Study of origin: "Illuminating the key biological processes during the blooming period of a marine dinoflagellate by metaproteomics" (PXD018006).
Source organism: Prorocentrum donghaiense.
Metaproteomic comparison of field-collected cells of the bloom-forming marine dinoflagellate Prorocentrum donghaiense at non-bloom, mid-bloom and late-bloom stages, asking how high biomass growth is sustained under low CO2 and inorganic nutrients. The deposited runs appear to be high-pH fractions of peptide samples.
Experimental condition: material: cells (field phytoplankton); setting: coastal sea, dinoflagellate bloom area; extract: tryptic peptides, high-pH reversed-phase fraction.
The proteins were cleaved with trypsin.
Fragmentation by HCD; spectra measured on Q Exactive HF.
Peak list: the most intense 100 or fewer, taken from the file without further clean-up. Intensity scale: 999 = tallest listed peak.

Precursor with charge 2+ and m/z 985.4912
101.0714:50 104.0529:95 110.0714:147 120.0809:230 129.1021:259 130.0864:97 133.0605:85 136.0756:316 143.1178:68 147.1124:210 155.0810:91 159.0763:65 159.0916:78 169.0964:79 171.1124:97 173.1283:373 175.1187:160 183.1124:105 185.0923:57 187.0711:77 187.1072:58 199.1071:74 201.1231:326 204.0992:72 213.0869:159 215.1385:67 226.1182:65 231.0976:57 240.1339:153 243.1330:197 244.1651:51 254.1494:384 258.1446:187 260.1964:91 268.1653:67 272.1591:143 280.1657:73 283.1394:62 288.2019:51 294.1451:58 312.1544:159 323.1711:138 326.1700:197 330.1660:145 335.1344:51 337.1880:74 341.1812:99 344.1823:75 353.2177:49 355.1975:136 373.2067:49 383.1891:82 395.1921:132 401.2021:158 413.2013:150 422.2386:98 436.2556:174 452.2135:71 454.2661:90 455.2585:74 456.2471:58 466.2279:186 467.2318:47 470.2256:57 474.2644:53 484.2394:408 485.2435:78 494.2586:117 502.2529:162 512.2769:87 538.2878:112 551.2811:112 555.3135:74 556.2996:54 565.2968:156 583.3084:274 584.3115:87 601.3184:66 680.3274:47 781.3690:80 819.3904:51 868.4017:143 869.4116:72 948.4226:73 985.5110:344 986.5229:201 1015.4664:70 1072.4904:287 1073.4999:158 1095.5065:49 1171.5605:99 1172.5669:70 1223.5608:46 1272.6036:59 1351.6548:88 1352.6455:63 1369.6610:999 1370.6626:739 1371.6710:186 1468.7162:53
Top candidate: ASLETVPTVGFSTEEFQK
Probability: 0.99
Chemical formula: C88H136N20O31; Bond coverage: 15 of 17; From protein: ADP-ribosylation factor-like protein 6 (PCOR1329_LOCUS76581, A0ABN9XGU6); Order taken from the database: A1-S2, F16-Q17
Interpreted peaks: immonium Q (101.0714) | immonium F (120.0809) | y1-18 (129.1021) | y1-17 (130.0864) | y1 (147.1124) | b2 (159.0763) | a3 (244.1651) | b3-18 (254.1494) | y2-17 (258.1446) | b3 (272.1591) | SLE-18 internal (312.1544) | LET-18 internal (326.1700) | SLE internal (330.1660) | LET internal (344.1823) | PTVG internal (355.1975) | a4 (373.2067) | b4-18 (383.1891) | b4 (401.2021) | y3 (422.2386) | b5-18 (484.2394) | b5-18 isotope (485.2435) | b5 (502.2529) | y4 (551.2811) | b6-18 (583.3084) | b6-18 isotope (584.3115) | b6 (601.3184) | y5 (680.3274) | y6 (781.3690) | y7 (868.4017) | y7 isotope (869.4116) | y8 (1015.4664) | y9 (1072.4904) | y9 isotope (1073.4999) | y10 (1171.5605) | y10 isotope (1172.5669) | y11 (1272.6036) | y12-18 (1351.6548) | y12 (1369.6610) | y12 isotope (1370.6626) | y12 2nd isotope (1371.6710) | y13 (1468.7162)